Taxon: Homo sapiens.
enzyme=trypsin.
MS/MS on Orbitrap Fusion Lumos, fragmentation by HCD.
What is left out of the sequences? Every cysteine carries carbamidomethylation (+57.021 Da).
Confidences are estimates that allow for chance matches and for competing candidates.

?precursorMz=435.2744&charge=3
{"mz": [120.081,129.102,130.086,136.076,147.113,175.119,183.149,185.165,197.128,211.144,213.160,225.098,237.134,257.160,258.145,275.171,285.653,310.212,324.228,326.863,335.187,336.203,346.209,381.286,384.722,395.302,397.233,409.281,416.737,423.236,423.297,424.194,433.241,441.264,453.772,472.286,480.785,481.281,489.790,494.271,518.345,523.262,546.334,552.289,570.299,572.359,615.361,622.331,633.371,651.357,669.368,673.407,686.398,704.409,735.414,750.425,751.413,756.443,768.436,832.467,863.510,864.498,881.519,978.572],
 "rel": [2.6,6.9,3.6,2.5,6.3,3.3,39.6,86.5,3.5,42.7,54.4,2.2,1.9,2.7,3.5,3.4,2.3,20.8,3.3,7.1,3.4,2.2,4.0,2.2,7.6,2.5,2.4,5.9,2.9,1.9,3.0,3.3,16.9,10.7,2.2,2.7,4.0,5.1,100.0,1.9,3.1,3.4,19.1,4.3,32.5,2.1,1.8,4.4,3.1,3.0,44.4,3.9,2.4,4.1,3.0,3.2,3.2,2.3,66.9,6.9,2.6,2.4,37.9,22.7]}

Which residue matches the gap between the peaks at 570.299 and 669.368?
The gap equals 99.069 and corresponds to valine (V), which has a residue mass of 99.068.

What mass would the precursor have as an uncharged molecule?
The calculation (m/z − 1.00728) × 3 returns 1302.801 Da.

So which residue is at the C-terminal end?
Lysine, i.e. K.

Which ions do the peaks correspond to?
{"y1-H2O+": 129.102, "y1-NH3+": 130.086, "y1+": 147.113, "IP-CO internal": 183.149, "a2+": 185.165, "IP internal": 211.144, "b2+": 213.160, "HS internal": 225.098, "VH internal": 237.134, "y2-H2O+": 257.160, "y2-NH3+": 258.145, "y2+": 275.171, "y5++": 285.653, "VIP internal": 310.212, "IPL internal": 324.228, "y9+++": 326.863, "y6++": 335.187, "VVH internal": 336.203, "y3+": 346.209, "y7++": 384.722, "a4+": 395.302, "PLVV internal": 409.281, "VVHS internal": 423.236, "b4+": 423.297, "HSAQ internal": 424.194, "y4+": 433.241, "y8++": 441.264, "y9-H2O++": 480.785, "y9-NH3++": 481.281, "y9++": 489.790, "y10++": 546.334, "y5-H2O+": 552.289, "y5+": 570.299, "PLVVHS internal": 633.371, "y6-H2O+": 651.357, "y6+": 669.368, "y7-H2O+": 750.425, "y7-NH3+": 751.413, "y7+": 768.436, "y8-H2O+": 863.510, "y8-NH3+": 864.498, "y8+": 881.519, "y9+": 978.572}

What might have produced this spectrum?
LVIPLVVHSAQK
Estimated confidence: confident